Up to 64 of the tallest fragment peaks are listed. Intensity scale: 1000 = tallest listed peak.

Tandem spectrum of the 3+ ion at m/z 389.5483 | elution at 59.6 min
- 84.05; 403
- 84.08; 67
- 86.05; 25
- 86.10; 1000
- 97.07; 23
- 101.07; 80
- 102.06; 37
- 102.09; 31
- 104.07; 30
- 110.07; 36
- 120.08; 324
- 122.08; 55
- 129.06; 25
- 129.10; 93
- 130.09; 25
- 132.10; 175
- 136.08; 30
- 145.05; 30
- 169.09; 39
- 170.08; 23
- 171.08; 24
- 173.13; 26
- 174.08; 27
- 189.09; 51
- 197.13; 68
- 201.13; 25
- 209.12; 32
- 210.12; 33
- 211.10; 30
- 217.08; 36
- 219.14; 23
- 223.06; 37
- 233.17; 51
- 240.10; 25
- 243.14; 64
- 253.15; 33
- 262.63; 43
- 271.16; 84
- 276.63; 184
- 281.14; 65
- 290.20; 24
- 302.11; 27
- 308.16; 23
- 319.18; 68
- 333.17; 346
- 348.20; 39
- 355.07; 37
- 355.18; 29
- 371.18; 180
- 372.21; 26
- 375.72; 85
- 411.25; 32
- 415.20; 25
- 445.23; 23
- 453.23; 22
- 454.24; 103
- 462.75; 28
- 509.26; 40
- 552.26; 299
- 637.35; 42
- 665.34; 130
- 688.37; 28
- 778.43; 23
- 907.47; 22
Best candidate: REEHLLEQL - high, 99%
Modifications: none; Precursor mass error: +11.9 ppm; Matched intensity: 58%; Bond coverage: 6 of 8; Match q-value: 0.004; Source protein: Tripartite motif-containing protein 26 (TRIM26, Q12899); Neutral mass: 1165.623 Da
Interpreted peaks:
- 84.05; 403 imm. E-H2O
- 84.08; 67 ?
- 86.05; 25 ?
- 86.10; 1000 imm. L/I
- 97.07; 23 ?
- 101.07; 80 imm. Q
- 102.06; 37 imm. E
- 102.09; 31 ?
- 104.07; 30 ?
- 110.07; 36 imm. H
- 120.08; 324 ?
- 122.08; 55 ?
- 129.06; 25 ?
- 129.10; 93 ?
- 130.09; 25 ?
- 132.10; 175 y1
- 136.08; 30 ?
- 145.05; 30 ?
- 169.09; 39 ?
- 170.08; 23 ?
- 171.08; 24 ?
- 173.13; 26 ?
- 174.08; 27 ?
- 189.09; 51 ?
- 197.13; 68 ?
- 201.13; 25 ?
- 209.12; 32 ?
- 210.12; 33 ?
- 211.10; 30 ?
- 217.08; 36 ?
- 219.14; 23 ?
- 223.06; 37 ?
- 233.17; 51 ?
- 240.10; 25 ?
- 243.14; 64 y2-NH3
- 253.15; 33 ?
- 262.63; 43 ?
- 271.16; 84 ?
- 276.63; 184 b4²⁺
- 281.14; 65 ?
- 290.20; 24 ?
- 302.11; 27 ?
- 308.16; 23 ?
- 319.18; 68 ?
- 333.17; 346 b5²⁺
- 348.20; 39 ?
- 355.07; 37 ?
- 355.18; 29 ?
- 371.18; 180 ?
- 372.21; 26 ?
- 375.72; 85 ?
- 411.25; 32 ?
- 415.20; 25 b3
- 445.23; 23 b7-H2O²⁺
- 453.23; 22 ?
- 454.24; 103 b7²⁺
- 462.75; 28 ?
- 509.26; 40 b8-H2O²⁺
- 552.26; 299 b4
- 637.35; 42 a5
- 665.34; 130 b5
- 688.37; 28 ?
- 778.43; 23 b6
- 907.47; 22 b7

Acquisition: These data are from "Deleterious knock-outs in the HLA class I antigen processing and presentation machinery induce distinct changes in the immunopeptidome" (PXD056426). The origin of the sample is Homo sapiens. Conditions of this sample: strain: HAP1; material: cultured cells; extract: HLA class I immunopeptides (W6/32 immunoprecipitation). Digestion protocol: none (no protease). Setup: Q Exactive HF, HCD.